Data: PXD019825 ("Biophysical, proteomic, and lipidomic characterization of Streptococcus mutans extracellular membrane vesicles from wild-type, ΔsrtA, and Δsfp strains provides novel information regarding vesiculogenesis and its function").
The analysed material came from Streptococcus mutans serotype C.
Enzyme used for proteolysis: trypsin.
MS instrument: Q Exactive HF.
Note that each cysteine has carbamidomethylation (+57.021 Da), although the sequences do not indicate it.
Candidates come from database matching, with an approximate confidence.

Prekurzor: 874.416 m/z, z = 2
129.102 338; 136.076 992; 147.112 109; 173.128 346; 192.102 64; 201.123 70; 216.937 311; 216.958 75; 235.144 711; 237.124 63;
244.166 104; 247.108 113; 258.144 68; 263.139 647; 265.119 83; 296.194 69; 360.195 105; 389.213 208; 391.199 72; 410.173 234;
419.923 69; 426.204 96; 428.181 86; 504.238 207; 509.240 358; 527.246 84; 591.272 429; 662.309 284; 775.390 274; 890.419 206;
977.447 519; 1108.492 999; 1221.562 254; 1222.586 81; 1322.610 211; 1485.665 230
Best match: VYYTIMSDLASDNQK (near certain)
Calculated monoisotopic mass: 1746.8135 Da
Backbone bonds with an ion: 12 of 14
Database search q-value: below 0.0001
Protein match: Ribosome-binding factor A (rbfA, Q8DVP8)
Residues: 49-63
Species: Streptococcus mutans
Measured neutral mass: 1746.817 Da
Residues the ladder does not order: V1-Y2, N13-Q14
Explained peaks: y1 147.112; y3 389.213; y4 504.238; y5 591.272; y6 662.309; y7 775.390; y8 890.419; y9 977.447; y10 1108.492; y11 1221.562; y12 1322.610; y13 1485.665; b2 263.139; b3 426.204; b4 527.246; y1-H2O 129.102; y2-NH3 258.144; b4-H2O 509.240; a2 235.144; int(YT-CO) 237.124; int(YT-H2O) 247.108; int(YT) 265.119; int(YYT-H2O) 410.173; int(YYT) 428.181; imm(Y) 136.076